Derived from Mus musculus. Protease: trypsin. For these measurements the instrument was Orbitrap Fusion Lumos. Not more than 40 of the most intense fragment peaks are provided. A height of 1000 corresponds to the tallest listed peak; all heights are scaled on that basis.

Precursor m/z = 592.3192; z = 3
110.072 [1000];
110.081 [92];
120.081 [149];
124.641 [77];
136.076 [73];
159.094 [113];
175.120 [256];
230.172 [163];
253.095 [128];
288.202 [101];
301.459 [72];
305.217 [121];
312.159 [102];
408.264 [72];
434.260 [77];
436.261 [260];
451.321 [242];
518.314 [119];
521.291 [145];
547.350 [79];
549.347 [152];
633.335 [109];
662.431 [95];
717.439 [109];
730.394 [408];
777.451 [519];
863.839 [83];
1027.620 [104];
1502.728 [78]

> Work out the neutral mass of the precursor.
1773.936 Da, calculated as (m/z − 1.00728) × 3.

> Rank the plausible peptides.
  [TMTpro]-MLIDHMPDVMIR: 99%

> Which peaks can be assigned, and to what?
m/z 110.072: imm. H
m/z 175.120: y1+
m/z 253.095: DH internal
m/z 288.202: y2+
m/z 305.217: tag ion
m/z 312.159: PDV internal
m/z 408.264: a1+
m/z 436.261: b1+
m/z 518.314: y4+
m/z 549.347: b2+
m/z 633.335: y5+
m/z 662.431: b3+
m/z 730.394: y6+
m/z 777.451: b4+

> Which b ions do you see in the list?
b1, b2, b3 and b4.

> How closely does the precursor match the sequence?
Compared with the calculated m/z (592.3161), the error amounts to +5.2 ppm.

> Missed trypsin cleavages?
Missed sites: 0.

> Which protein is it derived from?
Diacylglycerol lipase-beta (Daglb, Q91WC9), residues 634 to 645.